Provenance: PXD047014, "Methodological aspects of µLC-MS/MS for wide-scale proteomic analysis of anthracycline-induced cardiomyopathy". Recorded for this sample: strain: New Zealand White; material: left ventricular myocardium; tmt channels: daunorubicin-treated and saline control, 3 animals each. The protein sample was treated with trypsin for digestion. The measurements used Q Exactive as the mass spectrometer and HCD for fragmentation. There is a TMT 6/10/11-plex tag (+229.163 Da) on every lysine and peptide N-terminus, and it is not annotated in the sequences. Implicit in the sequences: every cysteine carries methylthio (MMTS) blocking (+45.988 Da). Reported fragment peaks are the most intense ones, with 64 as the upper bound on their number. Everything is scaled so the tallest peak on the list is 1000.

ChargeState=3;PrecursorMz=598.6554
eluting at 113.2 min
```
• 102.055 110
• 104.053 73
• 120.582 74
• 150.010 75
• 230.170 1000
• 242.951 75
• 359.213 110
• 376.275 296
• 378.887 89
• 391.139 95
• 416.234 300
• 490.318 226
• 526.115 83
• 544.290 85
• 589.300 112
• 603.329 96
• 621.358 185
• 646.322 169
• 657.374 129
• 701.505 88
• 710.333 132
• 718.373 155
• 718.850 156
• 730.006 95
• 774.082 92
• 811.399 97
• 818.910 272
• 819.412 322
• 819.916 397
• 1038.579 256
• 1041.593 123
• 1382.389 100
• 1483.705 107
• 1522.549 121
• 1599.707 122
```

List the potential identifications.
  ETEGLREEMNK: 99%

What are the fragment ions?
230.17 [tag ion], 376.28 [y1], 490.32 [y2], 621.36 [y3], 646.32 [b4], 718.37 [y10(2+)], 589.30 [b3], 102.06 [imm E], 359.21 [b1], 603.33 [y8(2+)], 104.05 [imm M]

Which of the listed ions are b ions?
b1, b3 and b4.

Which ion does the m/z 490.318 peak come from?
The ion at m/z 490.318 is y2, corresponding to the last 2 residues (NK), charge 1+.

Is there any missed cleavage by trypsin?
Count: 1. Location: after R6.